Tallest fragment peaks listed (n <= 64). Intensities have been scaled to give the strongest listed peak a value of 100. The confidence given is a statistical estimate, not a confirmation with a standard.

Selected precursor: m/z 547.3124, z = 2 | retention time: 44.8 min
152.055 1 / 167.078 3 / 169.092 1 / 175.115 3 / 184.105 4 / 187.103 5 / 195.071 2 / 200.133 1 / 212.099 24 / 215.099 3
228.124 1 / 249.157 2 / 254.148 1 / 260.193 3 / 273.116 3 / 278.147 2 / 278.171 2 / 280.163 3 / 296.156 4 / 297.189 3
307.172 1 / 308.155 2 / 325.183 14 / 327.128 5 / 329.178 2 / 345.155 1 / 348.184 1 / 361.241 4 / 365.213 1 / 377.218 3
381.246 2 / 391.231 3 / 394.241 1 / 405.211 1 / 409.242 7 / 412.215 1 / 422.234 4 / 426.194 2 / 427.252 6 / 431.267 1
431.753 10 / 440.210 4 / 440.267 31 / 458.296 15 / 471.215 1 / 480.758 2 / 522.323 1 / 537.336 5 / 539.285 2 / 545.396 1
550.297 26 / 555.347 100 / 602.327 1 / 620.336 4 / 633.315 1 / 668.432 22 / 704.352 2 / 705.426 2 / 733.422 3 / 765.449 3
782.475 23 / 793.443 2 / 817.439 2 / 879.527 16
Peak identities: 260.19 -> y2 | 361.24 -> y3 | 458.30 -> y4 | 555.35 -> y5 | 668.43 -> y6 | 782.48 -> y7 | 879.53 -> y8 | 440.27 -> y8^2 | 215.10 -> b2 | 426.19 -> b4 | 539.29 -> b5 | 537.34 -> y5-H2O | 765.45 -> y7-NH3 | 431.27 -> y8-H2O^2 | 431.75 -> y8-NH3^2 | 327.13 -> internal DPN | 409.24 -> internal LPPT | 440.21 -> internal DPNL | 620.34 -> internal PNLPPT
Candidates, best first:
* VDPNLPPTIK	99%
Modifications: none; Precursor mass error: -7.0 ppm; Backbone bonds with an ion: 7 of 9; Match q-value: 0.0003

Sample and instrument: Sample species: Pseudomonas phage LUZ19. The sample was digested using trypsin. Note that the instrument was impact II.